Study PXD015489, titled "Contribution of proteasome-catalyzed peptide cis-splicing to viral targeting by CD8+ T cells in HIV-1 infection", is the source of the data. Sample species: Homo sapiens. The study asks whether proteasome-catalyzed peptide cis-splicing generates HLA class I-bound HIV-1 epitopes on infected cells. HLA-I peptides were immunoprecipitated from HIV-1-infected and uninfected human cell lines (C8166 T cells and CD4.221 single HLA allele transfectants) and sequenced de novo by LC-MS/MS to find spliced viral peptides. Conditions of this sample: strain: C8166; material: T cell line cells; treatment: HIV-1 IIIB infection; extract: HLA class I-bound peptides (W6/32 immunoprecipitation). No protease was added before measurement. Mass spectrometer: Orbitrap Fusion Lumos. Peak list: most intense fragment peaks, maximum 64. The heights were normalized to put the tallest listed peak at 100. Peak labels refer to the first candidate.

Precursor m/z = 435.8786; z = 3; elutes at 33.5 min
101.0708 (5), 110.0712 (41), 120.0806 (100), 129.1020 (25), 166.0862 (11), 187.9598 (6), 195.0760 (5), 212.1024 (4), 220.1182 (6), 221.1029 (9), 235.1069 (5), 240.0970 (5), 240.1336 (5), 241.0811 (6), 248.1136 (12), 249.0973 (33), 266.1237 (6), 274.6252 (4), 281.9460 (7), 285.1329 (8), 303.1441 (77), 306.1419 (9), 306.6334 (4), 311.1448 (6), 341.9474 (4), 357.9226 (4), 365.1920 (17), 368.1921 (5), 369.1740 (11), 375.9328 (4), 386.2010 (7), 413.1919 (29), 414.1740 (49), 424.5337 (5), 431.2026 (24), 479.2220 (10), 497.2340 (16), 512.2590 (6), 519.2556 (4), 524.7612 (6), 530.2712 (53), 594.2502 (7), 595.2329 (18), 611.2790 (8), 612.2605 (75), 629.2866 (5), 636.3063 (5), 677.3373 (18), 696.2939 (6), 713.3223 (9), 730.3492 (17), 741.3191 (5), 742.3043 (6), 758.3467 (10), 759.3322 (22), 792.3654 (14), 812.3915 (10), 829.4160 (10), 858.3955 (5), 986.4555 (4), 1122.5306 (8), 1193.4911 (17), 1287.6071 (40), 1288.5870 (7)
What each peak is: 166.0862: y1; 303.1441: y2; 431.2026: y3; 530.2712: y4; 677.3373: y5; 792.3654: y6; 524.7612: y8^2+; 386.2010: b3; 629.2866: b5; 285.1329: y2-H2O; 413.1919: y3-H2O; 414.1740: y3-NH3; 512.2590: y4-H2O; 240.0970: b2-H2O; 241.0811: b2-NH3; 368.1921: b3-H2O; 369.1740: b3-NH3; 497.2340: b4-NH3; 611.2790: b5-H2O; 612.2605: b5-NH3; 306.1419: b5-H2O^2+; 306.6334: b5-NH3^2+; 758.3467: b6-H2O; 759.3322: b6-NH3; 858.3955: b7-NH3; 986.4555: b8-NH3; 1122.5306: b9-H2O; 101.0708: a1; 266.1237: internal-QH; 365.1920: internal-VQH; 519.2556: internal-KQDF; 110.0712: immonium H; 120.0806: immonium F
Putative peptide: QEKQDFVQHF (confident)
Modified residues: none
Molecular formula: C59H84N16O18
Precursor mass error: -0.7 ppm
Backbone bonds with an ion: 8 of 9
From protein: Farnesyl pyrophosphate synthase (FDPS, P14324)
Species: Homo sapiens